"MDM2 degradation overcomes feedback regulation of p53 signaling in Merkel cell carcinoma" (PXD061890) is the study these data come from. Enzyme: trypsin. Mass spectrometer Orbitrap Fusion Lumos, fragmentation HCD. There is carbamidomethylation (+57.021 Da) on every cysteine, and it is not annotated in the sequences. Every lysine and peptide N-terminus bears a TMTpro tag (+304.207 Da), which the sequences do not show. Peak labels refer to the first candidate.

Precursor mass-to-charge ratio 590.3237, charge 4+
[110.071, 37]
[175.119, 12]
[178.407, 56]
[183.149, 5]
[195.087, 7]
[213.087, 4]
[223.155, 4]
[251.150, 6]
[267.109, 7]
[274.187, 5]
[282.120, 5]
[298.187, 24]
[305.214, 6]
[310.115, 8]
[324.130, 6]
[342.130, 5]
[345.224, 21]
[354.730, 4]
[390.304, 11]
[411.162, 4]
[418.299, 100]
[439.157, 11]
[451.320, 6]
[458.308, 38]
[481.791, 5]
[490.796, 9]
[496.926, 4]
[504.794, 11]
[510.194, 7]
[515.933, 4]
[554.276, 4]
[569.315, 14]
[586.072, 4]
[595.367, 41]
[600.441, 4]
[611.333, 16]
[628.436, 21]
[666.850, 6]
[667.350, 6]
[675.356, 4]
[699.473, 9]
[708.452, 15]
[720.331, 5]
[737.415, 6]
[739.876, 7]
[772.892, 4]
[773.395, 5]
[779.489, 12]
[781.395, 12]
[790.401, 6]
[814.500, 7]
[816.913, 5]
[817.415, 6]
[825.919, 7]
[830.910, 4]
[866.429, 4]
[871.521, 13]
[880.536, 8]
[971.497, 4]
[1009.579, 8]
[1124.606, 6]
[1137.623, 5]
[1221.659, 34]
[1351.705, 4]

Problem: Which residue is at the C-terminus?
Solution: Residue: arginine (R).

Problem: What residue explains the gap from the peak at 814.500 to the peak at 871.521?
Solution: Difference 57.021, in line with glycine (G) (residue mass 57.021).

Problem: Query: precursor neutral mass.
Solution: 2357.266 Da [(m/z − 1.00728) × 4].

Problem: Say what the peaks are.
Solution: imm H at 110.07 | y1 at 175.12 | int(GH) at 195.09 | int(PD) at 213.09 | int(LH-28) at 223.16 | int(LH) at 251.15 | int(HE) at 267.11 | y2 at 274.19 | y5(2+) at 298.19 | whole tag at 305.21 | int(N[+0.9840]GH) at 310.12 | int(GHE) at 324.13 | int(EPD) at 342.13 | y3 at 345.22 | y6(2+) at 354.73 | a1 at 390.30 | b1 at 418.30 | int(N[+0.9840]GHE) at 439.16 | y4 at 458.31 | b7(2+) at 504.79 | b8(2+) at 569.32 | prec-17(4+) at 586.07 | y5 at 595.37 | a3 at 600.44 | y11(2+) at 611.33 | b3 at 628.44 | b10(2+) at 675.36 | b4 at 699.47 | y6 at 708.45 | b11(2+) at 739.88 | y14(2+) at 772.89 | y14(2+) isotope at 773.40 | y7 at 779.49 | b12-18(2+) at 781.40 | b12(2+) at 790.40 | b5 at 814.50 | b13-18(2+) at 816.91 | b13-18(2+) isotope at 817.42 | b13(2+) at 825.92 | b6 at 871.52 | y8 at 880.54 | y9 at 1009.58 | y10 at 1124.61 | b8 at 1137.62 | y11 at 1221.66

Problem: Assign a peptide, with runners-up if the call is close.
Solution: IPLAN[+0.9840]GHEPDETALHLAVR
Confidence: almost certain
Next best: none in contention

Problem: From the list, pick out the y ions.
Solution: y1, y2, y3, y4, y5, y6, y7, y8, y9, y10, y11 and y14.

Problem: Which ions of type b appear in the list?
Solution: b1, b3, b4, b5, b6, b7, b8, b10, b11, b12 and b13.